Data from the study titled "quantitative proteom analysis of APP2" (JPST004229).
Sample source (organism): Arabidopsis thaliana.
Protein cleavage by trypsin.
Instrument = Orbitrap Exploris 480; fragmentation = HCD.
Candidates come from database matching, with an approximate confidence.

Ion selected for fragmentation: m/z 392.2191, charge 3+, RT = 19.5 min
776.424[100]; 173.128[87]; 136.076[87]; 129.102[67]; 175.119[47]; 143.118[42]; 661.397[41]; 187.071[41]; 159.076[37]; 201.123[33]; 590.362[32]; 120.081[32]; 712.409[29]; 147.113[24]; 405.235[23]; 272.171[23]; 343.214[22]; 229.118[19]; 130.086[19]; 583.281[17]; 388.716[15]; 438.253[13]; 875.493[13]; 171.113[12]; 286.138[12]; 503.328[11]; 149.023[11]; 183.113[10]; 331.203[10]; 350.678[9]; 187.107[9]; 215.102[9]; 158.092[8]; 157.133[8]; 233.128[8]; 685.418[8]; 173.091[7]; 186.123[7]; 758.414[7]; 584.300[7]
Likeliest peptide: IDAVDASTVKR - 0.99
Mods: none; Calculated mass: 1173.6354 Da; Precursor error: +0.1 ppm; Explained intensity: 35%; Bonds covered: 7 of 10; Neutral mass: 1173.635 Da
Ion assignments: y1 at 175.119, y4 at 503.328, y5 at 590.362, y6 at 661.397, y6^2 at 331.203, y7 at 776.424, y7^2 at 388.716, y8 at 875.493, y8^2 at 438.253, b2 at 229.118, y1-NH3 at 158.092, y7-H2O at 758.414, a2 at 201.123, int. DAV at 286.138